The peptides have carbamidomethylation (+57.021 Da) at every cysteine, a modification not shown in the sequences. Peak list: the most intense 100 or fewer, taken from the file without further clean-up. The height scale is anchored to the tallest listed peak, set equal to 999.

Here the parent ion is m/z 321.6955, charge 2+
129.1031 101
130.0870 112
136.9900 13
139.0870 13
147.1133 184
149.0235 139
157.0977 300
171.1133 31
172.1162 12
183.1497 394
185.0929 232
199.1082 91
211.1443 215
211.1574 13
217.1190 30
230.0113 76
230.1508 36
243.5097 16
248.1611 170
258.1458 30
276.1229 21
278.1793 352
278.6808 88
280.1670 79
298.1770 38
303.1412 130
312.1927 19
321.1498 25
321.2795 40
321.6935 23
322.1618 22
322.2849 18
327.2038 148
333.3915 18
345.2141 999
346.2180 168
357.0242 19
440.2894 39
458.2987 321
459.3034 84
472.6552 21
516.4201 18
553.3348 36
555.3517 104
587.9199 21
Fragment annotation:
129.1031  y1-H2O
130.0870  y1-NH3
147.1133  y1
157.0977  a2
171.1133  int PT-CO
183.1497  int PL-CO
185.0929  b2
199.1082  int PT
211.1443  int PL
230.1508  y2-H2O
248.1611  y2
278.1793  y5(2+)
278.6808  y5(2+) isotope
280.1670  b3-H2O
298.1770  b3
312.1927  int LPT
321.6935  p(2+)
327.2038  y3-H2O
345.2141  y3
346.2180  y3 isotope
440.2894  y4-H2O
458.2987  y4
459.3034  y4 isotope
555.3517  y5
Best match: SPLPTK, highly likely
Formula: C29H51N7O9; Precursor mass error: +2.5 ppm; Intensity explained: 86%; Order not fixed by the main ion series: none

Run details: The origin of the sample is Homo sapiens. Proteins were proteolysed with trypsin. Fragmentation by HCD.